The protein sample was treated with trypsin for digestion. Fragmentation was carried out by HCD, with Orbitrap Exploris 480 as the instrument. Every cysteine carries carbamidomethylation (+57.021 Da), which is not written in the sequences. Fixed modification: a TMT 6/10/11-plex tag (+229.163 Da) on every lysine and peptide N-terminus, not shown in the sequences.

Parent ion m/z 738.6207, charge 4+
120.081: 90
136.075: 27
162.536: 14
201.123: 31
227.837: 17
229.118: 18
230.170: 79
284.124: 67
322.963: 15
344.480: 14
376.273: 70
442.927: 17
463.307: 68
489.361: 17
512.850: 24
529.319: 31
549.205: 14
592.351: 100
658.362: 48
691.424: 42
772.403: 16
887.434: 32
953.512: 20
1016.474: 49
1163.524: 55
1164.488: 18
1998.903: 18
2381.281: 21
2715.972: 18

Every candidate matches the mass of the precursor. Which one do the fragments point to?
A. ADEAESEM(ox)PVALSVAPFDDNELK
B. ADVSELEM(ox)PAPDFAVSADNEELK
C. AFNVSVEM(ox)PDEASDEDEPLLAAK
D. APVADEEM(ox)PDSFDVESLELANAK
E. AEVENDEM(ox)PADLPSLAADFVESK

Candidate E: AEVENDEM(ox)PADLPSLAADFVESK. Matching b and y ions: 2 for A, 2 for B, 1 for C, 1 for D and 11 for E.

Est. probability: 90%
Peak labels:
592.351,y3
120.081,imm(F)
230.170,whole tag
376.273,y1
463.307,y2
284.124,internal PAD
1163.524,b8
1016.474,b7
658.362,b4
691.424,y4
887.434,b6
529.319,b3
201.123,internal SL
953.512,y6
229.118,internal EV
772.403,b5